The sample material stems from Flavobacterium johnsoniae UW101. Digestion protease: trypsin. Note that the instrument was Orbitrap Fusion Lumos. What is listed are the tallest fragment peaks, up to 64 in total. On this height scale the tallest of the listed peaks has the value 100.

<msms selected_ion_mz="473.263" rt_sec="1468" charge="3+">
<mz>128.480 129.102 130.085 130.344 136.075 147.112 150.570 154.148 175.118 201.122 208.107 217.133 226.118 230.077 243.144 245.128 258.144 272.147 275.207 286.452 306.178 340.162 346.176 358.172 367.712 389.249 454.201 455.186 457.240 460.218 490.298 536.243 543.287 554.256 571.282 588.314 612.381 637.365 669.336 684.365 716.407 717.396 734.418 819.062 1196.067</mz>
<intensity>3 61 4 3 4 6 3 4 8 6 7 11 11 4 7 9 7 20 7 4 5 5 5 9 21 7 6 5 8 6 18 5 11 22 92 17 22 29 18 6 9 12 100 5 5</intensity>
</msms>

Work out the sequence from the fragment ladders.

Precursor m/z = 473.263, charge = 3+, neutral mass = 1416.767 Da.

Take water plus a proton (19.018) as the start and read the y series from the C-terminus:
y1 147.112: +128.094 = K
y2 275.207: +128.095 = K
y3 389.249: +114.042 = N
y4 490.298: +101.049 = T
y5 637.365: +147.067 = F
y6 734.418: +97.053 = P
Intact peptide (MH+) less the final y ion: 683.36 = a stretch that the mass alone does not identify

b series, N-terminal residue first, counted from a proton (1.007):
b2 230.077: +229.070 = possibly D + N
b3 358.172: +128.095 = K
b5 571.282: +213.110 = possibly G + R, or N + V
b6 684.365: +113.083 = L/I

Reading, N- to C-terminus: [gap 229.070]K[gap 213.110]LPFTNKK (unresolved stretches are given as masses). Leu and Ile weigh the same, so both are written L.

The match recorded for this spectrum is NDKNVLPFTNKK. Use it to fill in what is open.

229.070: ND, 229.070 by calculation
213.110: NV, 213.111 by calculation
Peptide mass: 1416.773 Da (calculated).

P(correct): 99%
Explained peaks:
* 147.11 = y1
* 275.21 = y2
* 389.25 = y3
* 490.30 = y4
* 637.37 = y5
* 734.42 = y6
* 367.71 = y6++
* 230.08 = b2
* 358.17 = b3
* 571.28 = b5
* 684.37 = b6
* 129.10 = y1-H2O
* 130.09 = y1-NH3
* 716.41 = y6-H2O
* 717.40 = y6-NH3
* 340.16 = b3-H2O
* 454.20 = b4-H2O
* 455.19 = b4-NH3
* 554.26 = b5-NH3
* 543.29 = a5
* 217.13 = internal-PF-CO
* 243.14 = internal-KN
* 245.13 = internal-PF
* 346.18 = internal-PFT
* 457.24 = internal-DKNV
* 460.22 = internal-PFTN
* 588.31 = internal-PFTNK